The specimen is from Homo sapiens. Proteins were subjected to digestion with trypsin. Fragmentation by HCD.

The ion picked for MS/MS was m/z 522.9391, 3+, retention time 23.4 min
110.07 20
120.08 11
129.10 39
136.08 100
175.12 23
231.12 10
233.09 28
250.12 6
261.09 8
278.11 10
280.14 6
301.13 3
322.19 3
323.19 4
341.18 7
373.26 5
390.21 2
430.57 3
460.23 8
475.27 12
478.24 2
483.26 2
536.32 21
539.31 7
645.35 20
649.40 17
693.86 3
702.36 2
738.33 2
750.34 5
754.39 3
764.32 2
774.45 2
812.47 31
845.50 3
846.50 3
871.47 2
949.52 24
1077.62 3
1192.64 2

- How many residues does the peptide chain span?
  It contains 12 residues.

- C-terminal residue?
  It is arginine (R).

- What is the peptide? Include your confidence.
  YNPDKHYIYVVR [0.99]

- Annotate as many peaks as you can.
  immonium H at 110.07; immonium Y at 136.08; y1 at 175.12; a2 at 250.12; b2-NH3 at 261.09; b2 at 278.11; int. HY at 301.13; int. PDK at 341.18; y3 at 373.26; y10+++ at 430.57; y7++ at 475.27; int. PDKH at 478.24; y4 at 536.32; y8++ at 539.31; y10++ at 645.35; y5 at 649.40; y11-NH3++ at 693.86; b6-NH3 at 738.33; int. PDKHYI at 754.39; y6 at 812.47; y7 at 949.52; y8 at 1077.62; y9 at 1192.64